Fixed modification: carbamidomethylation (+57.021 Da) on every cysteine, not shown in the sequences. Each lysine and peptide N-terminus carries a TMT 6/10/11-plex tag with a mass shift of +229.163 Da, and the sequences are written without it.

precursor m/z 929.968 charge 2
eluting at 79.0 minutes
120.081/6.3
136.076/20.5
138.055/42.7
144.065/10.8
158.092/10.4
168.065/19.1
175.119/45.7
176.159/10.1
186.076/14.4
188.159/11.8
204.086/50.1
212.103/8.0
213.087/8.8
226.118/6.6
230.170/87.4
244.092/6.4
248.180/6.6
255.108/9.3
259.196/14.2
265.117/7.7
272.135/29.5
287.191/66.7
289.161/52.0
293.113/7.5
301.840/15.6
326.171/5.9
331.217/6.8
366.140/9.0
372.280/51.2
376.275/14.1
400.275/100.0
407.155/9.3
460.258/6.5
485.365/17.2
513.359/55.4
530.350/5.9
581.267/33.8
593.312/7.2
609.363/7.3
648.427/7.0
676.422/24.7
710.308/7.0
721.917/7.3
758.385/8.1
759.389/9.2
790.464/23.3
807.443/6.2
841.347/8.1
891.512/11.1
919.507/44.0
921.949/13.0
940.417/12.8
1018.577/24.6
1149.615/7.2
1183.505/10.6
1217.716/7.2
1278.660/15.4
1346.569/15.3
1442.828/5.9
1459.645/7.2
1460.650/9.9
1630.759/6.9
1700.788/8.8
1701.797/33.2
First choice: GLIYNEVMEYENR
Reliability: almost certain
Monoisotopic mass: 1857.9134 Da; Share of listed intensity explained: 68%; Bond coverage: 11 of 12; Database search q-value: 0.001; Precursor neutral mass: 1857.921 Da
Annotation:
136.076: imm Y
158.092: y1-NH3
175.119: y1
230.170: tag ion
244.092: internal NE
259.196: a1
265.117: internal EY-CO
272.135: y2-NH3
287.191: b1
289.161: y2
293.113: internal EY
372.280: a2
400.275: b2
407.155: internal YNE
485.365: a3
513.359: b3
581.267: y4
648.427: a4
676.422: b4
710.308: y5
790.464: b5
841.347: y6
891.512: a6
919.507: b6
940.417: y7
1018.577: b7
1149.615: b8
1183.505: y9
1278.660: b9
1346.569: y10
1459.645: y11
1460.650: y11 13C

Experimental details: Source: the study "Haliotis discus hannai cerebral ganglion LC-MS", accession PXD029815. The biological source of the sample is Haliotis discus hannai. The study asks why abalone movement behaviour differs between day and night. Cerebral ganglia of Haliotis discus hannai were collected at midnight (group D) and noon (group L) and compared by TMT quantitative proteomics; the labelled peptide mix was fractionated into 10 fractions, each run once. Experimental condition: run type: fraction series; material: cerebral ganglion; time of day: 00:00 (group D) and 12:00 (group L) mixed in TMT set. The digestion used trypsin. Acquisition details: instrument LTQ FT, fragmentation HCD.